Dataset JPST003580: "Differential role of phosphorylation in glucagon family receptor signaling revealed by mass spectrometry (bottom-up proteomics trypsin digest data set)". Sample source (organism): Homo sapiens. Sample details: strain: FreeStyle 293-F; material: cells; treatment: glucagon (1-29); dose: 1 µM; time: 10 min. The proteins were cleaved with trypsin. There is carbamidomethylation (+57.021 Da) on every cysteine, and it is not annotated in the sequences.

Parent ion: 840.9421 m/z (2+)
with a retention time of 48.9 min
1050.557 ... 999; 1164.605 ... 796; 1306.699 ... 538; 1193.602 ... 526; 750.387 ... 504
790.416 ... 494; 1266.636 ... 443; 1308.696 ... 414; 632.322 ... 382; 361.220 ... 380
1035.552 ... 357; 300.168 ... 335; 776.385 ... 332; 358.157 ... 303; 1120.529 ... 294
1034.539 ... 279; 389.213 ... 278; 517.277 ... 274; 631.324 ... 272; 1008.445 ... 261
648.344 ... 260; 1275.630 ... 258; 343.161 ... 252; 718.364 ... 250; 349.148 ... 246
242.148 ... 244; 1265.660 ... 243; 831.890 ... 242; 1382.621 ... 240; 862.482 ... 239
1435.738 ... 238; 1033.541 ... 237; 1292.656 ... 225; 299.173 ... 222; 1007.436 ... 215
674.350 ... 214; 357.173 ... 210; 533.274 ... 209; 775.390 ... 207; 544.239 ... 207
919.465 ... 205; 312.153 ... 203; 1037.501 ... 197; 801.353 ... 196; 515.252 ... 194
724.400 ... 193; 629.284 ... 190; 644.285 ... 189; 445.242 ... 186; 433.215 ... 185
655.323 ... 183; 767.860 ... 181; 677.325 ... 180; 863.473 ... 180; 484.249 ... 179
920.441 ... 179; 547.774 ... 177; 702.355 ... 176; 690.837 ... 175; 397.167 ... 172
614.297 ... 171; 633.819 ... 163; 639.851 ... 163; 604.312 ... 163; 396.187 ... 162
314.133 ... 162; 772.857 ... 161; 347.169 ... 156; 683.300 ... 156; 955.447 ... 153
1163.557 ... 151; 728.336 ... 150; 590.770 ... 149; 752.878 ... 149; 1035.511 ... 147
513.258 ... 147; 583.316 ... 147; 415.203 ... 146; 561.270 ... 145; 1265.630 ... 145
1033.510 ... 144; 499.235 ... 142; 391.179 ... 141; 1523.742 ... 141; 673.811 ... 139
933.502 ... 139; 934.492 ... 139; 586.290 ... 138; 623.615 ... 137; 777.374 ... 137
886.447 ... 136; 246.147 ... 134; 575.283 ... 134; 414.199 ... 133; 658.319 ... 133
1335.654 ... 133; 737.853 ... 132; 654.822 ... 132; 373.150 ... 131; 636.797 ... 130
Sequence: AVAFQNPQTHVIENL
ID confidence: 0.99
Explained intensity: 31% | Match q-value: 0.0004 | Observed mass: 1679.870 Da
Peak identities: b3 at 242.148 | y2 at 246.147 | internal AFQ at 347.169 | y3-H2O at 357.173 | y3-NH3 at 358.157 | b4 at 389.213 | b5 at 517.277 | b10(2+) at 547.774 | b6-NH3 at 614.297 | b6 at 631.324 | b13(2+) at 718.364 | y6 at 724.400 | b14(2+) at 775.390 | y9-NH3 at 1033.541 | y9-NH3+i at 1034.539 | y9 at 1050.557 | y10 at 1164.605 | b11 at 1193.602 | y11-NH3 at 1275.630 | y11 at 1292.656 | b12 at 1306.699 | b13 at 1435.738